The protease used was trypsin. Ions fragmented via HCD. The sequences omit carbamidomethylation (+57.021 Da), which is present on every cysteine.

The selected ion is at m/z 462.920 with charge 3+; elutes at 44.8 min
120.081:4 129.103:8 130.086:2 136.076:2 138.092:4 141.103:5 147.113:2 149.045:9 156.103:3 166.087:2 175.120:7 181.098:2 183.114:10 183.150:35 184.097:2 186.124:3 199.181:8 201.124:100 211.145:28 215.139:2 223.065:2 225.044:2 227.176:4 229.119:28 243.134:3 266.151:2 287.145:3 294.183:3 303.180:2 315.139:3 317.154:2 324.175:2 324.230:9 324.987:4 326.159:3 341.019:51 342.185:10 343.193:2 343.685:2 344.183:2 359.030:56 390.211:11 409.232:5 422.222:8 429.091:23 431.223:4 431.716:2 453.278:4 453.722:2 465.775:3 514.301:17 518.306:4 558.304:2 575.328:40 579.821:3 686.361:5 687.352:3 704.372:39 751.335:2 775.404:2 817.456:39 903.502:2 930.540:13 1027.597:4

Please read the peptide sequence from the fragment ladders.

Neutral mass 1385.738 Da (precursor m/z 462.920, 3+).

Starting from water plus a proton (19.018), the y series reads from the C-terminus:
y1 175.120: +156.102 = R
y2 303.180: +128.060 = Q
y3 390.211: +87.031 = S
y4 518.306: +128.095 = K
y5 575.328: +57.022 = G
y6 704.372: +129.044 = E
y7 817.456: +113.084 = L/I
y8 930.540: +113.084 = L/I
y9 1027.597: +97.057 = P
From the final y ion to the whole peptide (MH+): 359.15 = unidentified residues

Together the steps give {359.15}PLLEGKSQR, with each open stretch written as its mass. Any L could be I.

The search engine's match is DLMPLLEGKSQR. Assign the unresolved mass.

- DLM: calculated 359.151, observed 359.15
Its calculated mass is 1385.734 Da, and the precursor gives 1385.738.

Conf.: 99%
Labelled peaks:
175.12	y(1)
303.18	y(2)
390.21	y(3)
518.31	y(4)
575.33	y(5)
704.37	y(6)
817.46	y(7)
409.23	y(7)^2
930.54	y(8)
465.78	y(8)^2
1027.60	y(9)
514.30	y(9)^2
579.82	y(10)^2
229.12	b(2)
558.30	y(5)-NH3
686.36	y(6)-H2O
687.35	y(6)-NH3
343.69	y(6)-H2O^2
201.12	a(2)
183.15	internal-PL-CO
186.12	internal-GK
199.18	internal-LL-CO
211.15	internal-PL
215.14	internal-LE-CO
227.18	internal-LL
243.13	internal-LE
324.23	internal-PLL
342.19	internal-LMP